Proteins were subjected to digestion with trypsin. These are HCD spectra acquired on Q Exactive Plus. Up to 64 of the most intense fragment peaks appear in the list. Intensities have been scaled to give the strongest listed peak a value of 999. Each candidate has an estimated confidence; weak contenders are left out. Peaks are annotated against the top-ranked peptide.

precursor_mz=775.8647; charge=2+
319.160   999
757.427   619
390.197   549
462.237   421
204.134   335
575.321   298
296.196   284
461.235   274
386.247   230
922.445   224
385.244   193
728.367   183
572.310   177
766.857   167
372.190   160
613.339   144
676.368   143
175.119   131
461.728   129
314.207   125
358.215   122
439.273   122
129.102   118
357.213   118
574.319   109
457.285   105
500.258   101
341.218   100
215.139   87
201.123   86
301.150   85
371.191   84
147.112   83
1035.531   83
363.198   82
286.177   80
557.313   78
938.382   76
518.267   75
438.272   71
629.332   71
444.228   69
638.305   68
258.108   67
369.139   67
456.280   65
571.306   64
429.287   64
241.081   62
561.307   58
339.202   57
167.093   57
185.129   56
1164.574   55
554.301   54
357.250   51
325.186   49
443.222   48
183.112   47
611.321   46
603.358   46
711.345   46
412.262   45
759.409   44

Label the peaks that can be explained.
922.445: y7
728.367: y6
766.857: parent-H2O(2+)
613.339: y5
175.119: y1
461.728: y7(2+)
500.258: y4
1035.531: y8
363.198: y3
938.382: b7
518.267: y8(2+)
638.305: y10-NH3(2+)
369.139: b3-H2O
241.081: b2-H2O
1164.574: y9
711.345: y11(2+)

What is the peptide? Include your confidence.
1. EEQELH[+57.0215]DIHSTR | 90%

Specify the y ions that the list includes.
y1, y3, y4, y5, y6, y7, y8, y9 and y11.